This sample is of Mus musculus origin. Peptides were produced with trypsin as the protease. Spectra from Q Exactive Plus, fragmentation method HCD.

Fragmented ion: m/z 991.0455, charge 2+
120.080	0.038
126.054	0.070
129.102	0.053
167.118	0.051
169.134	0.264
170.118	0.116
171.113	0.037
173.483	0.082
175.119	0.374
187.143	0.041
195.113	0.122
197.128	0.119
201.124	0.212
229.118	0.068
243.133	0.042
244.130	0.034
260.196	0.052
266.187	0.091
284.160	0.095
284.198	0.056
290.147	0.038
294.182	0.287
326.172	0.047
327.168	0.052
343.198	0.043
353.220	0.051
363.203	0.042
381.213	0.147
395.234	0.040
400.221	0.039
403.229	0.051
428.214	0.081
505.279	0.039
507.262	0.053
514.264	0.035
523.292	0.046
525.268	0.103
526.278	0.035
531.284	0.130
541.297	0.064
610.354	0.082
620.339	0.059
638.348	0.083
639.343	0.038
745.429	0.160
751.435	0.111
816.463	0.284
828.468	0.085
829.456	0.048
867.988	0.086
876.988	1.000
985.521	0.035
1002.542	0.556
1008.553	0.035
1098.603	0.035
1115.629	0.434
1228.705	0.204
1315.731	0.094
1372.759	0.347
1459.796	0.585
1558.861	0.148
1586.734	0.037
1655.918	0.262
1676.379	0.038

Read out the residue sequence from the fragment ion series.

At charge 2+, a precursor m/z of 991.0455 gives a neutral mass of 1980.076 Da.

Beginning at water plus a proton (19.018), read the y ions from the C-terminus:
y1 175.119: +156.101 = R
y2 290.147: +115.028 = D
y3 403.229: +113.082 = L/I
y4 531.284: +128.055 = Q
y? 745.429: +214.145 = tentatively L/I + T, order unknown
y? 816.463: +71.034 = A
y? 1002.542: +186.079 = W
y? 1115.629: +113.087 = L/I
y? 1228.705: +113.076 = L/I
y? 1315.731: +87.026 = S
y? 1372.759: +57.028 = G
y? 1459.796: +87.037 = S
y? 1558.861: +99.065 = V
y? 1655.918: +97.057 = P
From the last y ion to the intact peptide (MH+): 325.17 = a gap that this step does not resolve

b-ion series, N-terminus onward, starting at 1.007 (a proton):
b2 229.118: +228.111 = tentatively D + L/I, or E + V, or M + P, order unknown
b3 326.172: +97.054 = P

These singly charged ions give only part of the sequence: <228.111>PPVSGSLLWA<214.145>QLDR. Any L could be I.

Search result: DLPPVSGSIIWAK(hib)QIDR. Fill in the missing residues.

- DL: calculated 228.111, observed 228.111
- K(hib): calculated 214.132, observed 214.145
Whole peptide: calculated 1980.068 Da, measured 1980.076.

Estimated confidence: 0.90
Peak annotations:
y1: 175.119
y2: 290.147
y3: 403.229
y4: 531.284
y5: 745.429
y6: 816.463
y7: 1002.542
y8: 1115.629
y9: 1228.705
y10: 1315.731
y11: 1372.759
y12: 1459.796
y13: 1558.861
y14: 1655.918
y14++: 828.468
y15++: 876.988
b2: 229.118
b3: 326.172
y4-NH3: 514.264
y7-NH3: 985.521
y8-NH3: 1098.603
y15-H2O++: 867.988
a2: 201.124
int. PP-CO: 167.118
int. PV-CO: 169.134
int. PP: 195.113
int. PV: 197.128
int. VSG: 244.130
int. PVS: 284.160
int. PPV: 294.182
int. K(hib)Q: 343.198
int. PPVS: 381.213
int. PVSGS: 428.214
int. PPVSGS: 525.268
int. PVSGSI: 541.297